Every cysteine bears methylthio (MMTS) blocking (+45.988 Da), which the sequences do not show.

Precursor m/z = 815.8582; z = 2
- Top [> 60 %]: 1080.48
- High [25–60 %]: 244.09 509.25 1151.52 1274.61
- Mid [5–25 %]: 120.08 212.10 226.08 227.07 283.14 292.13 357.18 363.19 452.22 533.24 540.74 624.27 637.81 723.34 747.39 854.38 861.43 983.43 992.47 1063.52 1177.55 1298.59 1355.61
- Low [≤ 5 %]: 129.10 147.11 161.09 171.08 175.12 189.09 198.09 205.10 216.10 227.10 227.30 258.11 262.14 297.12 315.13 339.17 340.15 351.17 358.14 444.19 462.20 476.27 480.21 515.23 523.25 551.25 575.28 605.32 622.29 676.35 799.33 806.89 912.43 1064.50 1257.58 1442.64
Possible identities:
#1 TSSGFAPEMVDGYNR, 0.99
PTMs: none; Theoretical neutral mass: 1629.7093 Da; Matched intensity: 57%; Bond coverage: 11 of 14; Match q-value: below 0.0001; Order taken from the database: T1-S2, G12-N14
Explained peaks:
- Imm-F, 120.08
- a2, 161.09
- b2-18, 171.08
- y1, 175.12
- b2, 189.09
- internal GF, 205.10
- internal PE, 227.10
- b3-18, 258.11
- internal SGF, 292.13
- b4-18, 315.13
- internal PEM, 358.14
- a5, 452.22
- b5-18, 462.20
- b5, 480.21
- y4, 509.25
- a6, 523.25
- b6-18, 533.24
- y9^2, 540.74
- b6, 551.25
- y5, 624.27
- y6, 723.34
- y7, 854.38
- y8, 983.43
- y9, 1080.48
- y10, 1151.52
- y11, 1298.59
- y12, 1355.61
- y13, 1442.64

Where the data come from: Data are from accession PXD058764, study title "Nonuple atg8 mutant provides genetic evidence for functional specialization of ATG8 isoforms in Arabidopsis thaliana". Organism(s): Arabidopsis thaliana. Sample conditions: strain: Col-0; material: seedlings, 7-day-old; extract: streptavidin pull-down of biotinylated proteins, on-bead trypsin digest. Proteins were subjected to digestion with trypsin. The peptide ions were fragmented by HCD; the mass spectrometer was Orbitrap Exploris 480.